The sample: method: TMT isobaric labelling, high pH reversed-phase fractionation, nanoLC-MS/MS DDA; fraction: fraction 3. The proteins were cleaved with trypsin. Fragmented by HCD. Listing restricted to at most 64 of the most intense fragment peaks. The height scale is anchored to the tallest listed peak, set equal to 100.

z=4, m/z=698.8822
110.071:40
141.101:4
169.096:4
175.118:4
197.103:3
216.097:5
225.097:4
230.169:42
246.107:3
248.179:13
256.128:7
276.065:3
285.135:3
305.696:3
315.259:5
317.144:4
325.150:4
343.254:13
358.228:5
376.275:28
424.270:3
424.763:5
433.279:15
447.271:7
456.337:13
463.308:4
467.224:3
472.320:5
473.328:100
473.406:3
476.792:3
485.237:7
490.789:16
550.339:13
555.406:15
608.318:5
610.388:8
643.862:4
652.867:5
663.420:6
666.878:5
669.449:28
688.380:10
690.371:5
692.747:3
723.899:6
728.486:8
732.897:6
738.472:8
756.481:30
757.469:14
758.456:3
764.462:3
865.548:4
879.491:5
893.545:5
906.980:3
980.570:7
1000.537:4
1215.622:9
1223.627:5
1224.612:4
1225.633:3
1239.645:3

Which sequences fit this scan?
1. [TMT6plex]-IIVNSHSPASSAAISQQDFHPK[TMT6plex]: near certain

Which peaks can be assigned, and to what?
110.071 Imm-H, 141.101 int PA-28, 169.096 int PA, 197.103 int SH-28, 216.097 int SQ, 225.097 int SH, 230.169 tag ion, 246.107 int ASS, 256.128 int SPA, 285.135 int FH, 305.696 y3^2, 315.259 a1, 317.144 int ASSA, 343.254 b1, 376.275 y1, 447.271 b6^2, 456.337 b2, 473.328 y2, 485.237 int PASSAA, 490.789 b7^2, 555.406 b3, 608.318 y8^2, 610.388 y3, 652.867 b11-18^2, 669.449 b4, 688.380 b12-18^2, 723.899 b13-18^2, 728.486 a5, 732.897 b13^2, 738.472 b5-18, 756.481 b5, 865.548 a6, 893.545 b6, 906.980 y15^2, 980.570 b7, 1000.537 y6, 1215.622 y8, 1225.633 y21^2